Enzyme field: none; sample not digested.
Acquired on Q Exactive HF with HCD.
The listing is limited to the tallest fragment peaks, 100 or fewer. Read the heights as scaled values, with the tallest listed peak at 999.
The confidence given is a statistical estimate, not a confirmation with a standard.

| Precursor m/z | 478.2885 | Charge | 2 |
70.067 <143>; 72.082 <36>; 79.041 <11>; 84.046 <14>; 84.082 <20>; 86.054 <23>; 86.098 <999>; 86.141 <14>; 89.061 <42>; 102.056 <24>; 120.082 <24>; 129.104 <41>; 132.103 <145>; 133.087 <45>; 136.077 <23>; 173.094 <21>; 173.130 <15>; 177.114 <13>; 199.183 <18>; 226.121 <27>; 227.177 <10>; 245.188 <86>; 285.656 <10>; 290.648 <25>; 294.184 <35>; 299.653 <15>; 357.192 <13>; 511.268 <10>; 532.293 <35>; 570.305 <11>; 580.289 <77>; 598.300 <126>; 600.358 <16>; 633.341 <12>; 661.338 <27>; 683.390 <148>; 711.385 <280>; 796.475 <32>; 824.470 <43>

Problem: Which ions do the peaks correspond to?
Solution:
86.098,imm. L/I
711.385,b7
683.390,a7
132.103,y1
70.067,imm. P
598.300,b6
245.188,y2
580.289,b6-H2O
824.470,b8
796.475,a8
226.121,internal-APG
290.648,b6-H2O++
102.056,imm. E
299.653,b6++
84.046,imm. E-H2O
357.192,b3
570.305,a6
511.268,b5
227.177,y2-H2O

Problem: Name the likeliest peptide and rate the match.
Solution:
  REAPGSLLL: 99%

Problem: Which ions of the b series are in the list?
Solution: b3, b5, b6, b7 and b8.

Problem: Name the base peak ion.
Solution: m/z 86.098, ion imm. L/I, the immonium ion of leucine or isoleucine.

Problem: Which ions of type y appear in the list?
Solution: y1 and y2.